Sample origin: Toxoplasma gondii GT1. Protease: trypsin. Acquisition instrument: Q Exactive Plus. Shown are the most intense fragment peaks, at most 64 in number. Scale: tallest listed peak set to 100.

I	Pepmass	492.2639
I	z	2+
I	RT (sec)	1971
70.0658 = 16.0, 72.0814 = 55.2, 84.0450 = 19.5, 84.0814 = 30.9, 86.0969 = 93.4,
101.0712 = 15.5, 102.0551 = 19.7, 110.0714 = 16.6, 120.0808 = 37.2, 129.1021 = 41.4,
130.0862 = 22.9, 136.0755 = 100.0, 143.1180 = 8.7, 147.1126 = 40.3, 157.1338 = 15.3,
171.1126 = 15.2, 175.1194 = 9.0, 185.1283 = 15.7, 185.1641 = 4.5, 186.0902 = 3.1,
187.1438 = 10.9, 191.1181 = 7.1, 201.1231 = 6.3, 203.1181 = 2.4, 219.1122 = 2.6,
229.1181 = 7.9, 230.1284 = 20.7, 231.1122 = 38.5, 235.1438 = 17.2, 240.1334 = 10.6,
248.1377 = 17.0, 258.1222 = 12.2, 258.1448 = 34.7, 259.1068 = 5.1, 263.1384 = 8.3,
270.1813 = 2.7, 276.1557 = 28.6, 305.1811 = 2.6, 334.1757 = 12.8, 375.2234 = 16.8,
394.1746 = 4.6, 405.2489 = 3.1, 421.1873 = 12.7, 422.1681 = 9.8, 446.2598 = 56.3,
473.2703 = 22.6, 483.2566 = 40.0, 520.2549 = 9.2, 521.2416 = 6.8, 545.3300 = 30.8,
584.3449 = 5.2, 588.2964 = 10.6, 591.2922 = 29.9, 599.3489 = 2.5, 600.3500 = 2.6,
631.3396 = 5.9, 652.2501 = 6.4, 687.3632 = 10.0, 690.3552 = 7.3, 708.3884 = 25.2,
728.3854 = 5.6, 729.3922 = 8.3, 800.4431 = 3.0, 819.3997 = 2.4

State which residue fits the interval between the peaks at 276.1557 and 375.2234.
Peak-to-peak difference 99.0677; matches valine (V), residue mass 99.0684.

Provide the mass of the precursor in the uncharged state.
982.513 Da = 2 × (m/z − 1.00728).

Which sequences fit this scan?
#1 QFYVAVEK (confidence 99%)

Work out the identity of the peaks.
136.0755 Y immonium, 446.2598 y4, 72.0814 V immonium, 129.1021 y1-18, 147.1126 y1, 483.2566 p-18^2, 120.0808 F immonium, 258.1448 y2-18, 84.0814 K-17 immonium, 545.3300 y5, 591.2922 b5-18, 276.1557 y2, 708.3884 y6, 130.0862 y1-17, 102.0551 E immonium, 84.0450 E-18 immonium, 235.1438 int(YV-28), 248.1377 a2, 375.2234 y3, 101.0712 a1, 171.1126 int(VA), 334.1757 int(YVA), 421.1873 b3-18, 258.1222 b2-18, 422.1681 b3-17, 520.2549 b4-18, 143.1180 int(VA-28), 263.1384 int(YV), 229.1181 int(VE), 690.3552 b6-18, 521.2416 b4-17, 201.1231 int(VE-28), 259.1068 b2-17, 270.1813 int(VAV), 819.3997 b7-18
Looks chimeric with: LAIVDPATGK, charge 2, m/z 492.79; its peaks: 185.1283 b2, 305.1811 y3, 473.2703 y5, 588.2964 y6, 687.3632 y7